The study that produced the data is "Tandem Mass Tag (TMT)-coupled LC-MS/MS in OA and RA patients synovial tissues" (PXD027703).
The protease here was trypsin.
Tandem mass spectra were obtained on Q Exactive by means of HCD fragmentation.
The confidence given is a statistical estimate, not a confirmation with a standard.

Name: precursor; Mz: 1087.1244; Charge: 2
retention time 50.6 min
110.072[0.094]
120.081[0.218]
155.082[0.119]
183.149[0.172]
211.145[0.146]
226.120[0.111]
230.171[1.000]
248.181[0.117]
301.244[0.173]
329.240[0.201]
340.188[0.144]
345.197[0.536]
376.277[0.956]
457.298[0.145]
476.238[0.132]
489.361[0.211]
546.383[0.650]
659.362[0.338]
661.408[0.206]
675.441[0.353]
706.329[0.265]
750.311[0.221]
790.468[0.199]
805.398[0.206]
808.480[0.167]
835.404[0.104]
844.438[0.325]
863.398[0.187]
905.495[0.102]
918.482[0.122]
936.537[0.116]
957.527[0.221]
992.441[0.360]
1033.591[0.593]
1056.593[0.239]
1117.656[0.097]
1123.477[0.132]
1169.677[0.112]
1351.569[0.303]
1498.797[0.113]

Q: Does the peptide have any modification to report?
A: Reportable modification: yes; a TMT 6/10/11-plex tag on the N-terminus and a TMT 6/10/11-plex tag on K15.

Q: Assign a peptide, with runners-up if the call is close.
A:
1. [TMT6plex]-VQSDGQIVLVDDWIK[TMT6plex] (confidence 0.99)

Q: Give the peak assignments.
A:
376.277 y1
489.361 y2
675.441 y3
790.468 y4
905.495 y5
1117.656 y7
329.240 b1
457.298 b2
659.362 b4
844.438 b6
957.527 b7
1056.593 b8
1169.677 b9
1498.797 b12
301.244 a1
230.171 cleaved tag

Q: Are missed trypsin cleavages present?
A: Zero missed sites.

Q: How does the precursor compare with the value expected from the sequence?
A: The theoretical m/z is 1087.1171, which gives an error of +6.7 ppm.

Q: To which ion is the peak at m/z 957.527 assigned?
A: Ion b7 is the peak at m/z 957.527: the first 7 residues (VQSDGQI), charge 1+.